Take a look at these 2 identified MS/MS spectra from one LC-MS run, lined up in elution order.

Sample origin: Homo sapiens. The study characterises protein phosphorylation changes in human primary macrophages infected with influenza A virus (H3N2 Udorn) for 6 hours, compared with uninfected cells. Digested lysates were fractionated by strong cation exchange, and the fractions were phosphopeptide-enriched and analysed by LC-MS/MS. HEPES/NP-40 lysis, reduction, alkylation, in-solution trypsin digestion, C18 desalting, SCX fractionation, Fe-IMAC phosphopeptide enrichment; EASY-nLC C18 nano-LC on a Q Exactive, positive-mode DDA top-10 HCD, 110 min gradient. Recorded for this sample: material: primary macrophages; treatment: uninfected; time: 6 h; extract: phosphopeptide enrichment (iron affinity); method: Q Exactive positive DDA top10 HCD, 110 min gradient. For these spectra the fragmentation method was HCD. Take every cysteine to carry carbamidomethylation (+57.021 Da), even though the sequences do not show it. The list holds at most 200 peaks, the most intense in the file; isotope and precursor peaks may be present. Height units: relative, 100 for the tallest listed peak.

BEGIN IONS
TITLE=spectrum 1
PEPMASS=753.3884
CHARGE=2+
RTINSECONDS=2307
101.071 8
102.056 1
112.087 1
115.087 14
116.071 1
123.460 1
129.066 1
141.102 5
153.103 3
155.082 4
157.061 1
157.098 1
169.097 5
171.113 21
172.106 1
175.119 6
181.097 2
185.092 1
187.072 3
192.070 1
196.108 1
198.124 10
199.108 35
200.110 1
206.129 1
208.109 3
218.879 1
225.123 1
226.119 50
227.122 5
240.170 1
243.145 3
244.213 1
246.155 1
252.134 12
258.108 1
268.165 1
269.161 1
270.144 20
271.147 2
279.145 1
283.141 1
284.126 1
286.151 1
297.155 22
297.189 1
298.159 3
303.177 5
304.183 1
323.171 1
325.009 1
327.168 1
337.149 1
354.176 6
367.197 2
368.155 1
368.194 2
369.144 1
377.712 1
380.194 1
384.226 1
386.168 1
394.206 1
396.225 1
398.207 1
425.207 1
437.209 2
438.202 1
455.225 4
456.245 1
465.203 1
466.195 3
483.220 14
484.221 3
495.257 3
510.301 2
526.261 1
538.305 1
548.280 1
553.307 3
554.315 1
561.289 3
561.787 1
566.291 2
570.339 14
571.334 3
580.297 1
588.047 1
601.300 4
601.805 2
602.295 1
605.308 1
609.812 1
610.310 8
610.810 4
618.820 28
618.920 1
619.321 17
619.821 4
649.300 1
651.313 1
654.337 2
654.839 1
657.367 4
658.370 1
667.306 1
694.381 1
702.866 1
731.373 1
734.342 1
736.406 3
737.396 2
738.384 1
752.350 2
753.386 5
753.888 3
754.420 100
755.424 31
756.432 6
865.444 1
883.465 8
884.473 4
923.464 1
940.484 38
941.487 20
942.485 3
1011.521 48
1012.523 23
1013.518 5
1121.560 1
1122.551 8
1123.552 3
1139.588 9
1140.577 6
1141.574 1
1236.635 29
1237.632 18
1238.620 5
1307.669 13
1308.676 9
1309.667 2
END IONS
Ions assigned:
m/z 175.119: y1 +R
m/z 246.155: y2 +A
m/z 303.177: y3 +G
m/z 570.339: y6 +PGL
m/z 657.367: y7 +S
m/z 377.712: y8 2+ +P
m/z 883.465: y9 +E
m/z 940.484: y10 +G
m/z 1011.521: y11 +A
m/z 1139.588: y12 +Q
m/z 1236.635: y13 +P
m/z 618.820: y13 2+
m/z 1307.669: y14 +A
m/z 654.337: y14 2+
m/z 702.866: y15 2+ +P
m/z 199.108: b2 +TP
m/z 270.144: b3 +A
m/z 367.197: b4 +P
m/z 495.257: b5 +Q
m/z 566.291: b6 +A
m/z 286.151: y3-NH3
m/z 553.307: y6-NH3
m/z 736.406: y8-H2O
m/z 737.396: y8-NH3
m/z 865.444: y9-H2O
m/z 923.464: y10-NH3
m/z 1121.560: y12-H2O
m/z 1122.551: y12-NH3
m/z 561.289: y12-H2O 2+
m/z 609.812: y13-H2O 2+
m/z 610.310: y13-NH3 2+
m/z 181.097: b2-H2O
m/z 252.134: b3-H2O
m/z 548.280: b6-H2O
m/z 605.308: b7-H2O
m/z 734.342: b8-H2O
m/z 171.113: a2
m/z 753.386: prec 2+
m/z 129.066: internal AG
m/z 141.102: internal PA-CO
m/z 155.082: internal PG
m/z 157.098: internal PS-CO
m/z 169.097: internal PA
m/z 185.092: internal PS
m/z 187.072: internal GE
m/z 198.124: internal PQ-CO
m/z 226.119: internal PQ
m/z 258.108: internal AGE
m/z 268.165: internal PGL
m/z 284.126: internal GEP
m/z 297.155: internal APQ
m/z 354.176: internal PQAG
m/z 368.194: internal APQA
m/z 386.168: internal QAGE
m/z 394.206: internal PAPQ
m/z 396.225: internal PGLGA
m/z 483.220: internal PQAGE
m/z 101.071: immonium Q
m/z 102.056: immonium E
m/z 112.087: immonium R-NH3
m/z 200.110: b2 isotope
m/z 227.122: internal PQ isotope
m/z 271.147: b3 isotope
m/z 298.159: internal APQ isotope
m/z 484.221: internal PQAGE isotope
m/z 554.315: y6-NH3 isotope
m/z 561.787: y12-H2O 2+ isotope
m/z 610.810: y13-NH3 2+ isotope
m/z 619.321: y13 2+ isotope
m/z 619.821: y13 2+ 2nd isotope
m/z 654.839: y14 2+ isotope
m/z 658.370: y7 isotope
m/z 753.888: prec 2+ isotope
m/z 884.473: y9 isotope
m/z 941.487: y10 isotope
m/z 942.485: y10 2nd isotope
m/z 1012.523: y11 isotope
m/z 1013.518: y11 2nd isotope
m/z 1123.552: y12-NH3 isotope
m/z 1237.632: y13 isotope
m/z 1308.676: y14 isotope
What it could be:
#1 TPAPQAGEPSPGLGAR: 99%

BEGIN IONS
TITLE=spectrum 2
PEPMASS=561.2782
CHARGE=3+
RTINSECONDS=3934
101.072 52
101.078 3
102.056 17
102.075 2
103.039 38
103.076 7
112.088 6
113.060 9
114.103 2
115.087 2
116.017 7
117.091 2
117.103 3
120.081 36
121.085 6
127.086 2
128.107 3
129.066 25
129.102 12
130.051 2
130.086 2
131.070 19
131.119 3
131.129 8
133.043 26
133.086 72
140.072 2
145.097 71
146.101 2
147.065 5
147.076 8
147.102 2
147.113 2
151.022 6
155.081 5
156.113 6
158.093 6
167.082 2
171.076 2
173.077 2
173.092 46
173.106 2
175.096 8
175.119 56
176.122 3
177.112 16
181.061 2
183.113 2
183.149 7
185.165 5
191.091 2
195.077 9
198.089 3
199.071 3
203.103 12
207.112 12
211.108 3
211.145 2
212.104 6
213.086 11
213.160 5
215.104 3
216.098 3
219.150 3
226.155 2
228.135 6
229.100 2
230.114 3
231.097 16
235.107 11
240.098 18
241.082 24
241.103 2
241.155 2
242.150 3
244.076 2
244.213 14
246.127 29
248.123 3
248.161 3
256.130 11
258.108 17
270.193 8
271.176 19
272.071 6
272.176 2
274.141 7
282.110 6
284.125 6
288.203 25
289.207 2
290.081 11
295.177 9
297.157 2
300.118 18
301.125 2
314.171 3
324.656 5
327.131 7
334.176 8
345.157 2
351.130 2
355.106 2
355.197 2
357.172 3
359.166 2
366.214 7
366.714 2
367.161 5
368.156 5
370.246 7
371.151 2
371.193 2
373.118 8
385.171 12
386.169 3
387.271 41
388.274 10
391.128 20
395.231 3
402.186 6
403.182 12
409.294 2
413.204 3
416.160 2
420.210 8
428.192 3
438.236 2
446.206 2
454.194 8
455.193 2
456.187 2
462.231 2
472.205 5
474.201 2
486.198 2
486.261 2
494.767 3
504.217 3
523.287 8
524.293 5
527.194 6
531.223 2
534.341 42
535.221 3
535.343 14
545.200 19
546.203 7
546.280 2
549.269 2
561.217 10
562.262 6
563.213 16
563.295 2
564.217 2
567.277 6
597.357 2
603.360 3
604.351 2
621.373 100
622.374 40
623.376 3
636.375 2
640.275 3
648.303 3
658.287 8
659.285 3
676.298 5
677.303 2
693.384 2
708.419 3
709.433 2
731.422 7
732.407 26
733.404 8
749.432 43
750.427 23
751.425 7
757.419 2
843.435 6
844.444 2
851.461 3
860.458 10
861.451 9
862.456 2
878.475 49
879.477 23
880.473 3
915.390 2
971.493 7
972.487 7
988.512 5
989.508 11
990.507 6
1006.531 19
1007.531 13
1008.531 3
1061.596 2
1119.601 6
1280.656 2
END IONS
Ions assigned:
m/z 175.119: y1 +R
m/z 288.203: y2 +I
m/z 387.271: y3 +V
m/z 534.341: y4 +F
m/z 621.373: y5 +S
m/z 749.432: y6 +Q
m/z 878.475: y7 +E
m/z 1006.531: y8 +Q
m/z 173.092: b2 +TA
m/z 274.141: b3 +T
m/z 403.182: b4 +E
m/z 563.213: b5 +C
m/z 676.298: b6 +I
m/z 158.093: y1-NH3
m/z 270.193: y2-H2O
m/z 271.176: y2-NH3
m/z 370.246: y3-NH3
m/z 603.360: y5-H2O
m/z 604.351: y5-NH3
m/z 731.422: y6-H2O
m/z 732.407: y6-NH3
m/z 366.214: y6-H2O 2+
m/z 860.458: y7-H2O
m/z 989.508: y8-NH3
m/z 494.767: y8-H2O 2+
m/z 155.081: b2-H2O
m/z 256.130: b3-H2O
m/z 385.171: b4-H2O
m/z 545.200: b5-H2O
m/z 658.287: b6-H2O
m/z 915.390: b8-H2O
m/z 145.097: a2
m/z 535.221: a5
m/z 648.303: a6
m/z 185.165: internal VI-CO
m/z 198.089: internal QS-H2O
m/z 203.103: internal TE-CO
m/z 207.112: internal SF-CO
m/z 213.086: internal TE-H2O
m/z 213.160: internal VI
m/z 216.098: internal QS
m/z 230.114: internal QE-CO
m/z 231.097: internal TE
m/z 235.107: internal SF
m/z 240.098: internal QE-H2O
m/z 242.150: internal IQ
m/z 258.108: internal QE
m/z 272.071: internal EC-H2O
m/z 290.081: internal EC
m/z 334.176: internal SFV
m/z 368.156: internal QEQ-H2O
m/z 371.193: internal IQE
m/z 373.118: internal TEC-H2O
m/z 386.169: internal QEQ
m/z 391.128: internal TEC
m/z 504.217: internal TECI
m/z 531.223: internal ECIQ
m/z 101.072: immonium Q
m/z 102.056: immonium E
m/z 112.088: immonium R-NH3
m/z 120.081: immonium F
m/z 133.043: immonium C(cam)
m/z 102.075: immonium Q isotope
m/z 121.085: immonium F isotope
m/z 146.101: a2 isotope
m/z 176.122: y1 isotope
m/z 241.103: internal QE-H2O isotope
m/z 289.207: y2 isotope
m/z 366.714: y6-H2O 2+ isotope
m/z 388.274: y3 isotope
m/z 535.343: y4 isotope
m/z 546.203: b5-H2O isotope
m/z 564.217: b5 isotope
m/z 622.374: y5 isotope
m/z 623.376: y5 2nd isotope
m/z 659.285: b6-H2O isotope
m/z 677.303: b6 isotope
m/z 879.477: y7 isotope
m/z 880.473: y7 2nd isotope
m/z 990.507: y8-NH3 isotope
m/z 1007.531: y8 isotope
m/z 1008.531: y8 2nd isotope
What it could be:
#1 TATECIQEQSFVIR: 99%